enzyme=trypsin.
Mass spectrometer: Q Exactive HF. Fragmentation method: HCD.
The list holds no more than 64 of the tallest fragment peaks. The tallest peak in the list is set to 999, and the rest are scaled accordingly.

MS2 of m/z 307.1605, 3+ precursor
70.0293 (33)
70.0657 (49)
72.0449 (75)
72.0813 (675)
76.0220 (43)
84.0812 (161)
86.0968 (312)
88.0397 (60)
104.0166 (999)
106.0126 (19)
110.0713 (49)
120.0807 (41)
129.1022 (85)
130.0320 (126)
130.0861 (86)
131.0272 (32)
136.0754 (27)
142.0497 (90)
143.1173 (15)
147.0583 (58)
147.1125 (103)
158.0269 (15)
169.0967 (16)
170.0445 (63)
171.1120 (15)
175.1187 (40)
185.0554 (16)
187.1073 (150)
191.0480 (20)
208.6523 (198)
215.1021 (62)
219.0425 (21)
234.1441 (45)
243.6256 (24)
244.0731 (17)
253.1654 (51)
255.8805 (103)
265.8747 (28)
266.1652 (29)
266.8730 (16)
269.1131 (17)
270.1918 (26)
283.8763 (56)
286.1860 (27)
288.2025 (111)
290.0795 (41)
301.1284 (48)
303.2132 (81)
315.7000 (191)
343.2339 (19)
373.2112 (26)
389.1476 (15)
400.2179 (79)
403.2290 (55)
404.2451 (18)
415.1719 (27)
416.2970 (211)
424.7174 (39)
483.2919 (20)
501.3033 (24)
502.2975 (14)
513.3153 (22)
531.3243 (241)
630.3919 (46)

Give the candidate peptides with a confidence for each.
C[Propionamide]DVDIRK (confidence 0.99)

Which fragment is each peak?
| m/z | ion |
|---|---|
| 72.0813 | imm(V) |
| 84.0812 | imm(K-NH3) |
| 86.0968 | imm(L/I) |
| 88.0397 | imm(D) |
| 129.1022 | y1-H2O |
| 130.0861 | y1-NH3 |
| 147.0583 | a1 |
| 147.1125 | y1 |
| 187.1073 | internal DV-CO |
| 208.6523 | y3²⁺ |
| 215.1021 | internal DV |
| 266.1652 | y4²⁺ |
| 270.1918 | internal IR |
| 286.1860 | y2-NH3 |
| 290.0795 | b2 |
| 303.2132 | y2 |
| 315.7000 | y5²⁺ |
| 373.2112 | y6²⁺ |
| 389.1476 | b3 |
| 416.2970 | y3 |
| 513.3153 | y4-H2O |
| 531.3243 | y4 |
| 630.3919 | y5 |

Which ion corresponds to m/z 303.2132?
m/z 303.2132 represents y2, namely the last 2 residues (RK), charge 1+.

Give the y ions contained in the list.
y1, y2, y3, y4, y5 and y6.

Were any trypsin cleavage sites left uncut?
1 (after R6).

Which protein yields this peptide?
Actin, cytoplasmic 2 (ACTG1, P63261), residues 285 to 291 (not unique: other genes encoding it, 2).